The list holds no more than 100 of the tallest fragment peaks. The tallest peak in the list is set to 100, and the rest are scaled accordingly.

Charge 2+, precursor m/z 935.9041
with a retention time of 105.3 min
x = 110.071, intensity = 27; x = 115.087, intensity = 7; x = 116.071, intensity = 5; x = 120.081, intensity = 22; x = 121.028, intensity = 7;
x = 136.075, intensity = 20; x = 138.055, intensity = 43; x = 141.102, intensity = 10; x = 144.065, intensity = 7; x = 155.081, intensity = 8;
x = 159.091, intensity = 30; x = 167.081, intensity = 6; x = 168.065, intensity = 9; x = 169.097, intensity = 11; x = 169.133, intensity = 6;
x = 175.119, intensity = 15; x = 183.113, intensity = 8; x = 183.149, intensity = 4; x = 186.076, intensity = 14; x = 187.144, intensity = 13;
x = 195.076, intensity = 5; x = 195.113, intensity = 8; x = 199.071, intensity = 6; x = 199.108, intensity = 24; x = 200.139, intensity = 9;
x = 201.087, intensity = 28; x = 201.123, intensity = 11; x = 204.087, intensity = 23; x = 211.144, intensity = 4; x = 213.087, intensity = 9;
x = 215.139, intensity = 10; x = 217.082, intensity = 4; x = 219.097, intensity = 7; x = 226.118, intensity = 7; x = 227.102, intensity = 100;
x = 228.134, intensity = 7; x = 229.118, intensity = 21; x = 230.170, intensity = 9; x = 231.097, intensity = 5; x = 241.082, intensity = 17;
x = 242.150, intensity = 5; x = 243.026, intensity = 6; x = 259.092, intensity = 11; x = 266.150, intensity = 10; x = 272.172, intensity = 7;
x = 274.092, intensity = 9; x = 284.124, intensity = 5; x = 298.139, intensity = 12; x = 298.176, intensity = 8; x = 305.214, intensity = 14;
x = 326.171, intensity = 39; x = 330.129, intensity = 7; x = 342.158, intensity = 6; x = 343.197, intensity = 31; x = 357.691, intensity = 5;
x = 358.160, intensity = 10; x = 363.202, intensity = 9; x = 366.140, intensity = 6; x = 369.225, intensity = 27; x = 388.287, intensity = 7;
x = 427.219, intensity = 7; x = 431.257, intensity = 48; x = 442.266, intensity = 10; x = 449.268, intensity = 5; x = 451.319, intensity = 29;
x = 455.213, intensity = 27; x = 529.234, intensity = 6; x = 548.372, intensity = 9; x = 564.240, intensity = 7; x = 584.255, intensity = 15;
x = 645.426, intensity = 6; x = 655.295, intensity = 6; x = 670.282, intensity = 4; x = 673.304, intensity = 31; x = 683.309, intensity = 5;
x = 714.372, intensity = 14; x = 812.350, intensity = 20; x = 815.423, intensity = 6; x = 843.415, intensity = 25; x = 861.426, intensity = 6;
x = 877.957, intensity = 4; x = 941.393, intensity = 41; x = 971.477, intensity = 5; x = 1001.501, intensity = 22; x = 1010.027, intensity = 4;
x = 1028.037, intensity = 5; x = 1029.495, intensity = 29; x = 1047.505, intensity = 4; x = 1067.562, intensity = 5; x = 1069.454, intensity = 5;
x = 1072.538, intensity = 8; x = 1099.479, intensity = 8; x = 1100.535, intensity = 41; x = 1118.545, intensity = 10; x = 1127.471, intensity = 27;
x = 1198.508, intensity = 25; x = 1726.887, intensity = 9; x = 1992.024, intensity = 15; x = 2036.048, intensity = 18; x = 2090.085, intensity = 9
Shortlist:
- [+304.2071]-GS[+79.9663]PGEEWAPEVEEA, high
Modifications: a TMTpro tag on the N-terminus and phosphorylation on S2
Elemental formula: C72[13C]7H117N16[15N]2O32P
Cleavages seen: 7 of 13
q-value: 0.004
Observed mass: 1869.794 Da
Specificity: one end was not made by the enzyme
Residues the ladder does not order: G1-S2, P3-G4, P9-E12, E13-A14
Interpreted peaks:
159.09,Imm-W
201.09,y2-18
219.10,y2
284.12,internal PGE
298.14,internal APE
305.21,cleaved tag
326.17,internal PEV
330.13,y3-18
358.16,internal EVE
431.26,b2-98
455.21,internal PEVE
529.23,b2
584.26,internal PEVEE
655.30,y6-18
670.28,internal PGEEWA
673.30,y6
683.31,b4
714.37,b5-98
812.35,b5
843.42,b6-98
941.39,b6
1029.50,b7-98
1099.48,a7
1100.54,b8-98
1127.47,b7
1198.51,b8

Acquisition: The specimen is from Rattus norvegicus. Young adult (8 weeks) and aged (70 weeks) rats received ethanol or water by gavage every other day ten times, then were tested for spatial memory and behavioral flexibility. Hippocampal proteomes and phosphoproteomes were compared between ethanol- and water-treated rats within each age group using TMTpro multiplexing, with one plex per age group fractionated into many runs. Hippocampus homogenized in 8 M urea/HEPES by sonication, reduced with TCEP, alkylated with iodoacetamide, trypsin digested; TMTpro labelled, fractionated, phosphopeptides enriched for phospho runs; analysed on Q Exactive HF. Conditions of this sample: material: hippocampus; time: young adult (8 weeks old at start); extract: phosphopeptide enrichment; tmt mix: ethanol gavage and water gavage rats; fraction: 3. Protein digestion was performed with trypsin. The data come from Q Exactive HF.